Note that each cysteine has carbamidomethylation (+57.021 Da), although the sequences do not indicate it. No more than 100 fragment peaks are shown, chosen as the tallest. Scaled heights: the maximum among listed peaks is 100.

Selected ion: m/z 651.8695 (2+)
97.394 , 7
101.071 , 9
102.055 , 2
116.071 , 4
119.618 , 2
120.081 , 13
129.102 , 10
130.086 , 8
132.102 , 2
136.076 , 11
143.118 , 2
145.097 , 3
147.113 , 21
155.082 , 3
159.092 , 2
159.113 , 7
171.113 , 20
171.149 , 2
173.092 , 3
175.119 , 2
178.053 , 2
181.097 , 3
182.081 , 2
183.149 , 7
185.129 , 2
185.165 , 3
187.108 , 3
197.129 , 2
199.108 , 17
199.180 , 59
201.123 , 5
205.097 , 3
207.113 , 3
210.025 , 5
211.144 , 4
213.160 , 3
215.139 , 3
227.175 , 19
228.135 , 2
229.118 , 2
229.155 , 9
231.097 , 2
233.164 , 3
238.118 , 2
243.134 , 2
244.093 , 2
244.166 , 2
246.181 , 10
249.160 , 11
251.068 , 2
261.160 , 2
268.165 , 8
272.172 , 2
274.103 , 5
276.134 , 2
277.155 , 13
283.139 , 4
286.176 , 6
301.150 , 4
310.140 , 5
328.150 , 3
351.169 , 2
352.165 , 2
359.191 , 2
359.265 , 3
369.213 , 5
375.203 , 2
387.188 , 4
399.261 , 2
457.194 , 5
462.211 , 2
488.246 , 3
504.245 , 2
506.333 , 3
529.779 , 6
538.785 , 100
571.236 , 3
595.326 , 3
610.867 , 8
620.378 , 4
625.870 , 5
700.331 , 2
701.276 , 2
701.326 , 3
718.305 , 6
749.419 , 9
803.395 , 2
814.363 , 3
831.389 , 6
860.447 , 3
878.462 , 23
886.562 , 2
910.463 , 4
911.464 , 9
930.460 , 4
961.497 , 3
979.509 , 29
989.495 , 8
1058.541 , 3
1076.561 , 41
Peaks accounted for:
* 538.785 = y9^2
* 199.180 = a2
* 1076.561 = y9
* 979.509 = y8
* 878.462 = y7
* 147.113 = y1
* 171.113 = int. PT-CO
* 227.175 = b2
* 199.108 = int. PT
* 120.081 = immonium F
* 246.181 = y2
* 129.102 = y1-H2O
* 229.155 = y2-NH3
* 749.419 = y6
* 130.086 = y1-NH3
* 183.149 = int. LP-CO
* 718.305 = int. PTEENF
* 529.779 = y9-H2O^2
* 457.194 = int. PTEE
* 310.140 = int. PTE-H2O
* 620.378 = y5
* 211.144 = int. LP
* 359.265 = y3
* 595.326 = y10^2
* 185.165 = int. LV-CO
* 233.164 = int. FL-CO
* 328.150 = int. PTE
* 213.160 = int. LV
* 181.097 = int. PT-H2O
* 860.447 = y7-H2O
* 961.497 = y8-H2O
* 571.236 = int. PTEEN
* 506.333 = y4
* 102.055 = immonium E
* 231.097 = int. TE
* 261.160 = int. FL
* 375.203 = int. NFL
* 244.093 = int. EN
* 504.245 = int. ENFL
Proposed sequence: ILPTEENFLVK
Assignment confidence: very strong
Formula: C61H99N13O18 | Calculated mass: 1301.7231 Da | Explained intensity: 66% | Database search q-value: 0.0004 | Precursor neutral mass: 1301.724 Da

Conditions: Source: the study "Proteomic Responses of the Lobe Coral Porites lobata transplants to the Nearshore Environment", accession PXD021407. Sampled organism(s): Porites lobata. Experimental condition: material: coral fragment; extract: host S9 post-mitochondrial protein fraction, tryptic digest. Proteins were subjected to digestion with trypsin. Instrument used: Q Exactive. Fragmentation used: HCD.